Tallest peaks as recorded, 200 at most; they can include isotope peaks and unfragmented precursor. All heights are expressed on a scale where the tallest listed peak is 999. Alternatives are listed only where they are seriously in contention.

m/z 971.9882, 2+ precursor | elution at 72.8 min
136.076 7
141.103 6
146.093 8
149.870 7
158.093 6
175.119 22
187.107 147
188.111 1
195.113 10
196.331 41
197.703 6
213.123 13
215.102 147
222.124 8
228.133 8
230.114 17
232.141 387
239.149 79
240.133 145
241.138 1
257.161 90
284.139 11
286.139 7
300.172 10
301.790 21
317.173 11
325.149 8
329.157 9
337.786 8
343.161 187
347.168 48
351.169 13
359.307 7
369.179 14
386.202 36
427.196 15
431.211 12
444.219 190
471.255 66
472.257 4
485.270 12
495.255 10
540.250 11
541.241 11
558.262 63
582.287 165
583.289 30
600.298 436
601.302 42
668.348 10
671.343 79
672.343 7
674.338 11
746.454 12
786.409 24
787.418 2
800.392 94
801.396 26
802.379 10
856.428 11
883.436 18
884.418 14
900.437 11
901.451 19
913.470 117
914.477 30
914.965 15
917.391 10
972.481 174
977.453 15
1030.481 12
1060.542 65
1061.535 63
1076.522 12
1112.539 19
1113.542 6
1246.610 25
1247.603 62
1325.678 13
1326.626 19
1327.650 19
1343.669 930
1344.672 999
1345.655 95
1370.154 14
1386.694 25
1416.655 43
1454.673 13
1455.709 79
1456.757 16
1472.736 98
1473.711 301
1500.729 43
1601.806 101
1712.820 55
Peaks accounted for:
175.119 y1 +R
232.141 y2 +G
347.168 y3 +N(deam)
444.219 y4 +P
558.262 y5 +N
671.343 y6 +I
800.392 y7 +E
913.470 y8 +L
1060.542 y9 +F
1246.610 y10 +W
1343.669 y11 +P
215.102 b2 +DV
343.161 b3 +Q
471.255 b4 +K
600.298 b5 +E
883.436 b7 +PW
856.428 b14++
158.093 y1-NH3
329.157 y3-H2O
427.196 y4-NH3
541.241 y5-NH3
1325.678 y11-H2O
325.149 b3-H2O
582.287 b5-H2O
187.107 a2
228.133 int VQ
257.161 int QK
284.139 int PW
386.202 int QKE
485.270 int VQKE
188.111 a2 13C
472.257 b4 13C
583.289 b5-H2O 13C
601.302 b5 13C
672.343 y6 13C
801.396 y7 13C
914.477 y8 13C
1344.672 y11 13C
Likeliest peptide: DVQKEPWFLEINPN(deam)GR (confidence 0.99)
Modifications: deamidation on N14
Elemental formula: C88H131N23O27
Calculated mass: 1941.9585 Da
Precursor error: +1.7 ppm
Bonds covered: 14 of 15
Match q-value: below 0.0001
Source protein: Glutathione S-transferase (SMACR_04477, A0A8S9A1Q6)
Residues: 42-57
Species: Sordaria macrospora
Neutral mass: 1941.962 Da

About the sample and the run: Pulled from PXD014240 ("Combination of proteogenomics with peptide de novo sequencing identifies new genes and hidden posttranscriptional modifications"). Source species: Sordaria macrospora. Sample details: strain: R19027 (wild type); genotype: wild type; genome: PRJNA391581; material: mycelium; time: 7 days; medium: BMM liquid medium; method: trypsin digestion, pH 8. enzyme=trypsin.